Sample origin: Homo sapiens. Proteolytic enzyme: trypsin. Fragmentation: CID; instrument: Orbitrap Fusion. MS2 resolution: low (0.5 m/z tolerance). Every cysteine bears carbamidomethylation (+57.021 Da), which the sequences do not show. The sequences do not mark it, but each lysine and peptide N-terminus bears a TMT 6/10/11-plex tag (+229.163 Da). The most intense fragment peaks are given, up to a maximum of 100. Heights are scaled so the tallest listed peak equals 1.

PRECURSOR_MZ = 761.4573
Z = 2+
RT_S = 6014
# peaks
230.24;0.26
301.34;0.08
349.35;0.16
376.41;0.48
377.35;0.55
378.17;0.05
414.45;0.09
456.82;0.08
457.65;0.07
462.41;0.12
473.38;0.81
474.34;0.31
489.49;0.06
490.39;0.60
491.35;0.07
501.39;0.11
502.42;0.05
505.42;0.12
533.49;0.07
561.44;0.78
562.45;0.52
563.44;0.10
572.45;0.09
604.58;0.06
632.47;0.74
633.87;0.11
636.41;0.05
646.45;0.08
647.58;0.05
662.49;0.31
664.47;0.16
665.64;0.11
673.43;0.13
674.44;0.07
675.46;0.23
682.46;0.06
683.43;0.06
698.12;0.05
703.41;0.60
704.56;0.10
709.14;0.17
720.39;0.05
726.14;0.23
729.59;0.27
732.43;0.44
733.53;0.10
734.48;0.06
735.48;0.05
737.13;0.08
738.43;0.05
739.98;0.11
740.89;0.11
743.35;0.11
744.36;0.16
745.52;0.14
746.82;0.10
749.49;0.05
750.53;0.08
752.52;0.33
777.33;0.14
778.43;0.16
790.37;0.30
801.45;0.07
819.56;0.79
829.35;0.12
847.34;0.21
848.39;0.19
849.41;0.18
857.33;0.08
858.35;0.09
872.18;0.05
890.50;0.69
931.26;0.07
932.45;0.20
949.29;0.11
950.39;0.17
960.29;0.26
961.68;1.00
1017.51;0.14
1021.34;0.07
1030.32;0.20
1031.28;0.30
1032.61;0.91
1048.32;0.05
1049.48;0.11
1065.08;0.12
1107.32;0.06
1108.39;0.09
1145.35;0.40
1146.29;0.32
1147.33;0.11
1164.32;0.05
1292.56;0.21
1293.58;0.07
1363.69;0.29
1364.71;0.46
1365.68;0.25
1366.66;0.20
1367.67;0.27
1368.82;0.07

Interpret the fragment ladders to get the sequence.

The neutral mass of the precursor (m/z 761.4573, 2+) is 1520.900 Da.

The y series goes from the C-terminus, and its starting value is water plus a proton (19.018):
y1 376.41: +357.39 = K(+229.16)
y2 505.42: +129.01 = E
y4 675.46: +170.04 = perhaps A + V, or G + L/I (order unknown)
y5 732.43: +56.97 = G
y6 819.56: +87.13 = S
y7 890.50: +70.94 = A
y8 961.68: +71.18 = A
y9 1032.61: +70.93 = A
Remaining mass between the last y ion and MH+: 489.30 = perhaps E + M, or F + L/I, or L/I + M(+15.99), or P + Y, after taking off the terminal +229.16 (order unknown)

Start at 1.007 (a proton) and follow the b series from the N-terminus:
b1 377.35: +376.34 = F with the terminal +229.16
b2 490.39: +113.04 = L/I
b3 561.44: +71.05 = A
b4 632.47: +71.03 = A
b5 703.41: +70.94 = A
b6 790.37: +86.96 = S
b? 1017.51: +227.14 = perhaps A + R, or L/I + N, or Q + V (order unknown)
What is left from the last b ion to MH+ less water: 486.39 = perhaps E + K(+229.16) (order unknown)

Combined: FLAAASG[170.04]EK. These steps give only the mass of each gap. L is written for L/I.

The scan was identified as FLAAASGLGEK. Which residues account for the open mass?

- LG: calculated 170.106, observed 170.04
The peptide's calculated mass is 1520.897 Da.

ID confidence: 99%
Fragment ions: 961.68 y8 | 1032.61 y9 | 819.56 y6 | 561.44 b3 | 632.47 b4 | 890.50 y7 | 703.41 b5 | 490.39 b2 | 377.35 b1 | 376.41 y1 | 732.43 y5 | 752.52 prec-18(2+) | 790.37 b6 | 675.46 y4 | 349.35 a1 | 1017.51 b9 | 462.41 a2 | 505.42 y2 | 704.56 b5 isotope | 733.53 y5 isotope | 801.45 y6-18 | 533.49 a3 | 491.35 b2 isotope | 604.58 a4 | 378.17 b1 isotope